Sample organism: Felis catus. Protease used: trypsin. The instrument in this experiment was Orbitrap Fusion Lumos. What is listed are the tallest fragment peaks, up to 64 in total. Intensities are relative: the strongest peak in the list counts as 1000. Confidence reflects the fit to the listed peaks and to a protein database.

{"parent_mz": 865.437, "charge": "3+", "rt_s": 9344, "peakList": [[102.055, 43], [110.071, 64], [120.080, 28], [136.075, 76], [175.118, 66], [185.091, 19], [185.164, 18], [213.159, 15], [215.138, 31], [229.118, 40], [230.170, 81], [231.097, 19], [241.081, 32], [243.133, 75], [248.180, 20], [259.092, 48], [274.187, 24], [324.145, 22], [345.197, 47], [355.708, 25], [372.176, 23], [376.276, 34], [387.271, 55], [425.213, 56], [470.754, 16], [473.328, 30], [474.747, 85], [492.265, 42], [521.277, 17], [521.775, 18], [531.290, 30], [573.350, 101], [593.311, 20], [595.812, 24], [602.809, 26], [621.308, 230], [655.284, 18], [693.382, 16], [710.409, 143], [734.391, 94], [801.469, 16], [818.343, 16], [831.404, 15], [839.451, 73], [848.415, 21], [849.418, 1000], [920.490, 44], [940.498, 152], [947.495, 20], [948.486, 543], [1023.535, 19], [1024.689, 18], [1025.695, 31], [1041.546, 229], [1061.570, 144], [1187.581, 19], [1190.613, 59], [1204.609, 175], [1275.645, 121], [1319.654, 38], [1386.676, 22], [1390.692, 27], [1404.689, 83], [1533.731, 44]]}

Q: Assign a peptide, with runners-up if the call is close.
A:
1. (tmt)-DFELDVLEEAYTTEHWLVR (99%)

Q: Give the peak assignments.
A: 102.055 = immonium E | 110.071 = immonium H | 120.080 = immonium F | 136.075 = immonium Y | 175.118 = y1 | 185.164 = internal VL-CO | 213.159 = internal VL | 215.138 = internal EL-CO | 229.118 = internal LD | 230.170 = intact tag | 231.097 = internal TE | 241.081 = internal EE-H2O | 243.133 = internal EL | 259.092 = internal EE | 274.187 = y2 | 324.145 = internal HW | 345.197 = b1 | 355.708 = y5²⁺ | 372.176 = internal LEE | 387.271 = y3 | 470.754 = y7²⁺ | 492.265 = b2 | 521.277 = y8²⁺ | 521.775 = y8²⁺ isotope | 573.350 = y4 | 593.311 = a3 | 602.809 = y9²⁺ | 621.308 = b3 | 693.382 = y5-NH3 | 710.409 = y5 | 734.391 = b4 | 831.404 = b5-H2O | 839.451 = y6 | 849.418 = b5 | 920.490 = a6 | 940.498 = y7 | 948.486 = b6 | 1023.535 = y8-H2O | 1041.546 = y8 | 1061.570 = b7 | 1187.581 = y9-NH3 | 1190.613 = b8 | 1204.609 = y9 | 1275.645 = y10 | 1319.654 = b9 | 1386.676 = y11-H2O | 1390.692 = b10 | 1404.689 = y11 | 1533.731 = y12

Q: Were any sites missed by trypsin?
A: Missed cleavages: none.